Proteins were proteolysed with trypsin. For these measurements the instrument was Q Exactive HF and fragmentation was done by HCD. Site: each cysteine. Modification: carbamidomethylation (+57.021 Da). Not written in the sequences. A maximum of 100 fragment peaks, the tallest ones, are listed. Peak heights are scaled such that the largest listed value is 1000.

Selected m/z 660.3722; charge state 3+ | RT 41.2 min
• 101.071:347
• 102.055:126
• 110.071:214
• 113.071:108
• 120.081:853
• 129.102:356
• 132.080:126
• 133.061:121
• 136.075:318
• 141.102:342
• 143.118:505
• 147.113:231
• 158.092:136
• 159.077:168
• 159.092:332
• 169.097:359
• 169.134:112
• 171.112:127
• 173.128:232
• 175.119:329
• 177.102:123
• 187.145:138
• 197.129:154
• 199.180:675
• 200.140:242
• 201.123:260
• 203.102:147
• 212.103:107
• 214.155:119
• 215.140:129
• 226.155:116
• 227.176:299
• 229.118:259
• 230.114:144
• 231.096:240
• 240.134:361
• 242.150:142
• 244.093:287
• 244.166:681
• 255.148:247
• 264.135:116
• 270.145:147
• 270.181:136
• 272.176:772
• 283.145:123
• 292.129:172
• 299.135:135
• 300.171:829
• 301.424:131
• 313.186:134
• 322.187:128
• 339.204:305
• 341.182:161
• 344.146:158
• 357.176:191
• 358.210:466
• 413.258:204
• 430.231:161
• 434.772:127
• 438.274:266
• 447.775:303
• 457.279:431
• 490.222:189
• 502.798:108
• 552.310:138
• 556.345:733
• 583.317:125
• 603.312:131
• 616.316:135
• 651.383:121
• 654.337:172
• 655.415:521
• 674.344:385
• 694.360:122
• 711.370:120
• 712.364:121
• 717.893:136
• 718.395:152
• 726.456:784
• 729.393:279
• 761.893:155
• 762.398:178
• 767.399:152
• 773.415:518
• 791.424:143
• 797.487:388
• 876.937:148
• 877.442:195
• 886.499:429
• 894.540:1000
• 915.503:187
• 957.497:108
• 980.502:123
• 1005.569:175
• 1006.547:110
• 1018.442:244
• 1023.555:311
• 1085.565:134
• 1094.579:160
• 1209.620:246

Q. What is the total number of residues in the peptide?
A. It has 18 residues.

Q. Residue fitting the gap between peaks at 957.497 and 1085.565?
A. Gap 128.068: glutamine (Q), residue mass 128.059.

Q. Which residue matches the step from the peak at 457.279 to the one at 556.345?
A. The spacing of 99.066 matches valine (V), whose residue mass is 99.068.

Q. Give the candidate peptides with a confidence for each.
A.
#1 WLISTQLDQPAAVVVNPK (almost certain)

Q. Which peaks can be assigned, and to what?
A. {"y1 +K": 147.113, "y2 +P": 244.166, "y3 +N": 358.210, "y4 +V": 457.279, "y5 +V": 556.345, "y6 +V": 655.415, "y7 +A": 726.456, "y8 +A": 797.487, "y9 +P": 894.540, "y9^2": 447.775, "b2 +WL": 300.171, "b3 +I": 413.258, "b6 +STQ": 729.393, "b8 +LD": 957.497, "b9 +Q": 1085.565, "y1-H2O": 129.102, "y2-H2O": 226.155, "y3-NH3": 341.182, "y10-NH3": 1005.569, "b5-H2O": 583.317, "b6-NH3": 712.364, "a2": 272.176, "internal PAA": 240.134, "internal AAV": 242.150, "internal AVV": 270.181, "internal VVN": 313.186, "internal PAAV": 339.204, "internal QLD": 357.176, "internal ISTQ": 430.231, "internal PAAVV": 438.274, "immonium Q": 101.071, "immonium W": 159.092}

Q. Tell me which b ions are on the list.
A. b2, b3, b6, b8 and b9.